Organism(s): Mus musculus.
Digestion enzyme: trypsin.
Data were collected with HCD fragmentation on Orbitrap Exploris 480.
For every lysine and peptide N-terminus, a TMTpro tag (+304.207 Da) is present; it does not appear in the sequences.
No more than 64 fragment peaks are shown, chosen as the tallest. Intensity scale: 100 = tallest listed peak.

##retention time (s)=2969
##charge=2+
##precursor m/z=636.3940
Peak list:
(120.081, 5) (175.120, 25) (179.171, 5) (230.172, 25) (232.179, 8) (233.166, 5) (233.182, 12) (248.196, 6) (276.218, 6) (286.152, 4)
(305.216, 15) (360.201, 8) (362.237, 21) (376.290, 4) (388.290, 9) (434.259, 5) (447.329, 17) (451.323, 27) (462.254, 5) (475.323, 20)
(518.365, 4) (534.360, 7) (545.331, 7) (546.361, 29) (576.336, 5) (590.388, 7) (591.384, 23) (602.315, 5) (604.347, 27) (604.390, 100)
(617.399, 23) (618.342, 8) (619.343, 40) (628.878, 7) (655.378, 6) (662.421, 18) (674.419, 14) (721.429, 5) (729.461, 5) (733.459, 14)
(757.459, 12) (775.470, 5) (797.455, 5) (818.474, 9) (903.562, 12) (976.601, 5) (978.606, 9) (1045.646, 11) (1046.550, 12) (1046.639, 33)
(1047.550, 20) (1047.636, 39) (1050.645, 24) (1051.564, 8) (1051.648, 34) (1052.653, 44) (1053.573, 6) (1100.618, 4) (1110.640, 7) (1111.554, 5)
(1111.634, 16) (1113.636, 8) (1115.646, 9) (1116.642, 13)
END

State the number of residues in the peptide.
Residues: 7.

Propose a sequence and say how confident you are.
* GIAAGM[+15.9949]K (prob. 0.90)

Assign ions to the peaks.
451.323 is y1 +K | 655.378 is y3 +GM[+15.9949] | 797.455 is y5 +AA | 362.237 is b1 +G | 475.323 is b2 +I | 546.361 is b3 +A | 617.399 is b4 +A | 674.419 is b5 +G | 534.360 is y2-CH4SO | 591.384 is y3-CH4SO | 662.421 is y4-CH4SO | 733.459 is y5-CH4SO | 757.459 is b6-CH4SO | 447.329 is a2 | 518.365 is a3 | 604.390 is prec-CH4SO++ | 305.216 is whole tag

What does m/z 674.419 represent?
m/z 674.419 is b5: the first 5 residues (GIAAG), charge 1+.

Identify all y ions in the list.
y1, y3 and y5.

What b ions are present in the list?
b1, b2, b3, b4 and b5.

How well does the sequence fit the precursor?
With a calculated m/z of 636.3855, the error comes to +13.4 ppm.